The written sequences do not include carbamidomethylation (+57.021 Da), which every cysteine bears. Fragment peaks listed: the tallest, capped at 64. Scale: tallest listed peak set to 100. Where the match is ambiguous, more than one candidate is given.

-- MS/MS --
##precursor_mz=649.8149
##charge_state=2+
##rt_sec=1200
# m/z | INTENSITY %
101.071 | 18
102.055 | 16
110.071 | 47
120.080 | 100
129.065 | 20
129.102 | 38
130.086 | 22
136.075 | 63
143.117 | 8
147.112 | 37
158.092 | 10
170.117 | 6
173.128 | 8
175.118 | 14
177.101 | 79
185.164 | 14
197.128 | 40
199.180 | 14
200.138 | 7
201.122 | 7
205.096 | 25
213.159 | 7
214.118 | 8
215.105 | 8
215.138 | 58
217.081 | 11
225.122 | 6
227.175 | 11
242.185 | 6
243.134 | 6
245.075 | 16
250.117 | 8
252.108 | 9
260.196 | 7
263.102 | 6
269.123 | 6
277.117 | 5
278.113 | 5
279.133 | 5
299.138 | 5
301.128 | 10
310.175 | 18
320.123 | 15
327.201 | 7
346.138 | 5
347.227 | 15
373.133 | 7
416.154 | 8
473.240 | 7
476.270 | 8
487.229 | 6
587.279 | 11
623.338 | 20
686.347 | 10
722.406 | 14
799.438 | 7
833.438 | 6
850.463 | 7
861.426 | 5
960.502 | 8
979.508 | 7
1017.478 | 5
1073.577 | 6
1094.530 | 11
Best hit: GFDEQVFESIK
Estimated probability: 99%
Monoisotopic mass: 1297.6190 Da; Cleavages seen: 9 of 10; Observed mass: 1297.615 Da; Order not fixed by the main ion series: G1-F2
Fragment ions:
m/z 101.071: imm(Q)
m/z 102.055: imm(E)
m/z 120.080: imm(F)
m/z 129.102: y1-H2O
m/z 130.086: y1-NH3
m/z 147.112: y1
m/z 177.101: a2
m/z 205.096: b2
m/z 242.185: y2-H2O
m/z 260.196: y2
m/z 320.123: b3
m/z 347.227: y3
m/z 373.133: int(DEQ)
m/z 476.270: y4
m/z 623.338: y5
m/z 722.406: y6
m/z 833.438: y7-NH3
m/z 850.463: y7
m/z 979.508: y8
m/z 1094.530: y9

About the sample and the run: Digest: trypsin. Mass spectrometer Q Exactive HF, fragmentation HCD.